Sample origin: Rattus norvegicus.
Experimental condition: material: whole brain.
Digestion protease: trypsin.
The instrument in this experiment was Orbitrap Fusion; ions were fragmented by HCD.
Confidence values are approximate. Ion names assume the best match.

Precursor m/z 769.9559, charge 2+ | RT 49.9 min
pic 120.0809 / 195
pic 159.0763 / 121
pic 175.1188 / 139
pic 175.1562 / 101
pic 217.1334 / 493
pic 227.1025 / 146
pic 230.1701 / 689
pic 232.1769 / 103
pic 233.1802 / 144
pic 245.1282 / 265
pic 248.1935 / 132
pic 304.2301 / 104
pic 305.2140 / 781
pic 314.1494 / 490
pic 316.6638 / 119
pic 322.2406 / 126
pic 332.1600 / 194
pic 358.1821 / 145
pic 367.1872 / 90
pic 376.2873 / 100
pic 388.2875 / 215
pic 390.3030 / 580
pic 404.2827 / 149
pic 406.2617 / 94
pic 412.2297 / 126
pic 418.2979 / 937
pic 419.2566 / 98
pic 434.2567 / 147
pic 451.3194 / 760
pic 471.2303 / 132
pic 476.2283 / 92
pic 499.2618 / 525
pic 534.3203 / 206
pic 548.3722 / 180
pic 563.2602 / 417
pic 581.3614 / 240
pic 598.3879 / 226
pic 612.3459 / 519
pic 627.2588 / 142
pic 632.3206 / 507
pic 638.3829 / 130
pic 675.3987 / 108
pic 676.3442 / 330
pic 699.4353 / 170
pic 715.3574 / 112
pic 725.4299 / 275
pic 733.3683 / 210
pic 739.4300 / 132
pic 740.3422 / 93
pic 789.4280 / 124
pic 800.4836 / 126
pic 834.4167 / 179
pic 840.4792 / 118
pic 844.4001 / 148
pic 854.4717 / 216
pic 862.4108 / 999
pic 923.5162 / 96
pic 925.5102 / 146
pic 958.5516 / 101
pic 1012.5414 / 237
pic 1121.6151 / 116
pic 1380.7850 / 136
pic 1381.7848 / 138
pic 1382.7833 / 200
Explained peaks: 451.3194 -> y1; 598.3879 -> y2; 699.4353 -> y3; 800.4836 -> y4; 958.5516 -> y6; 1121.6151 -> y7; 418.2979 -> b1; 581.3614 -> b2; 638.3829 -> b3; 739.4300 -> b4; 840.4792 -> b5; 923.5162 -> b6-H2O; 390.3030 -> a1; 120.0809 -> immonium F; 305.2140 -> intact tag
Possible peptides:
1. (tmtpro)-LYGTTTFK(tmtpro)	99%
Elemental formula: C60[13C]14H117N11[15N]4O19; Monoisotopic mass: 1537.9001 Da; Precursor mass error: -1.9 ppm; Explained intensity: 30%; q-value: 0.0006; From protein: Exocyst complex component (Exoc6b, A0ABK0M2U2); Location: 592-599; Observed mass: 1537.897 Da